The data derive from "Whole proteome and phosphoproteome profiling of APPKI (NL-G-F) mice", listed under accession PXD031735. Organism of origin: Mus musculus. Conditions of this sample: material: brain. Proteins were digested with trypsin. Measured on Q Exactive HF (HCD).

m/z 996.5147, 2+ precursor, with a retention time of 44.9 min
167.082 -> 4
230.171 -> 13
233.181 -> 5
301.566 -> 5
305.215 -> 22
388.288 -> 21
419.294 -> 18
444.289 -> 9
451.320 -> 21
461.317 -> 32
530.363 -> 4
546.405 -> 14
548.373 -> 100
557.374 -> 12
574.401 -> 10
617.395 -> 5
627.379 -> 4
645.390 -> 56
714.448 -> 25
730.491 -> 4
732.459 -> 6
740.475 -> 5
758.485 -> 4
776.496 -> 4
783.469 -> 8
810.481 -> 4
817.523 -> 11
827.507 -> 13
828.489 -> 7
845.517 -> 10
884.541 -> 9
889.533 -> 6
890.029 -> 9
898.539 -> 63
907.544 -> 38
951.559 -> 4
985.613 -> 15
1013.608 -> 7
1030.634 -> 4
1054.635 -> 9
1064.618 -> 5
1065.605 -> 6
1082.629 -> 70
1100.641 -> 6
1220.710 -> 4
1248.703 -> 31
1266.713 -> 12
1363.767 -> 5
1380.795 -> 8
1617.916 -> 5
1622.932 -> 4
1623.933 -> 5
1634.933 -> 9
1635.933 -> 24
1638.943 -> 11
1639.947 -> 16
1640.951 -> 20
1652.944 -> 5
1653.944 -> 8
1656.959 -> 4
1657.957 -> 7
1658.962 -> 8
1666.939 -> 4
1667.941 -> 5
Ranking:
1. [TMTpro]-RLPSSPAS[Phospho]PS[Phospho]PK[TMTpro] - high
Mods: a TMTpro tag on the N-terminus, phosphorylation on S8, phosphorylation on S10 and a TMTpro tag on K12; Molecular formula: C69[13C]14H142N18[15N]4O29P2; Precursor mass error: +0.5 ppm; Share of listed intensity explained: 43%; Cleavages seen: 7 of 11; Neutral mass: 1991.015 Da
Fragment assignments:
- intact tag, 305.215
- y1, 451.320
- b1, 461.317
- y2-18, 530.363
- a2, 546.405
- y2, 548.373
- b2-17, 557.374
- b2, 574.401
- y3-98, 617.395
- y4-98, 714.448
- a4, 730.491
- b4-18, 740.475
- b4, 758.485
- a5, 817.523
- b5-18, 827.507
- b5-17, 828.489
- b5, 845.517
- a7, 985.613
- b7, 1013.608
- b8-98, 1082.629